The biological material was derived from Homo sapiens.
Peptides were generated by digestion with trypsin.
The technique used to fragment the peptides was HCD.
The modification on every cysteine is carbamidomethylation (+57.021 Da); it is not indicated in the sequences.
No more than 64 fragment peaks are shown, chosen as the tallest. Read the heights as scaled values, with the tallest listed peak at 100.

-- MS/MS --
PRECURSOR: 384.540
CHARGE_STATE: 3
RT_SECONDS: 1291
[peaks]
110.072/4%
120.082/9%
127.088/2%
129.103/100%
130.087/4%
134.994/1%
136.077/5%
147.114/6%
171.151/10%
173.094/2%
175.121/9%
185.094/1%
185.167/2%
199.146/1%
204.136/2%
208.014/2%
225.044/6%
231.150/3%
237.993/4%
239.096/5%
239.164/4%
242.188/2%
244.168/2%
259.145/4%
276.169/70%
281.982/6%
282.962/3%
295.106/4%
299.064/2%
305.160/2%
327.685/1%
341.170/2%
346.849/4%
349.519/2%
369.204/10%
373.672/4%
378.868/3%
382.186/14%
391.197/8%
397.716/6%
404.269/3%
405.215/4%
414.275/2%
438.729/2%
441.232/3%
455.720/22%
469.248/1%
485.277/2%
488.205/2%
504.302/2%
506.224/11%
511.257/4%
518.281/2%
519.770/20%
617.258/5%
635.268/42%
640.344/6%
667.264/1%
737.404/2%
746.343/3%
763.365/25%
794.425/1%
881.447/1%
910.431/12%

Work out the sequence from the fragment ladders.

Precursor m/z 384.540 at 3+ works out to 1150.598 Da neutral mass.

y ions read from the C-terminal end; the starting point is water plus a proton (19.018):
y1 175.121: +156.103 = R
y2 276.169: +101.048 = T
y3 391.197: +115.028 = D
y4 506.224: +115.027 = D
y5 635.268: +129.044 = E
y6 763.365: +128.097 = K
y7 910.431: +147.066 = F
Last y ion to whole peptide (MH+): 241.17 = tentatively K + L/I, order unknown

The steps fix <gap 241.17>FKEDDTR, where a mass stands for residues that they leave open.

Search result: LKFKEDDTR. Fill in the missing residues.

Gap 241.17 -> LK (241.179)
Total: 1150.598 Da calculated, 1150.598 Da from the precursor.

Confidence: 0.90
Explained peaks: 120.082 imm F; 175.121 y1; 242.188 b2; 259.145 y2-NH3; 276.169 y2; 346.849 y8(3+); 373.672 y6-NH3(2+); 378.868 p-NH3(3+); 382.186 y6(2+); 391.197 y3; 404.269 int(KFK); 405.215 int(FKE); 438.729 b7(2+); 455.720 y7(2+); 488.205 int(KEDD); 506.224 y4; 511.257 y8-NH3(2+); 519.770 y8(2+); 617.258 y5-H2O; 635.268 y5; 746.343 y6-NH3; 763.365 y6; 910.431 y7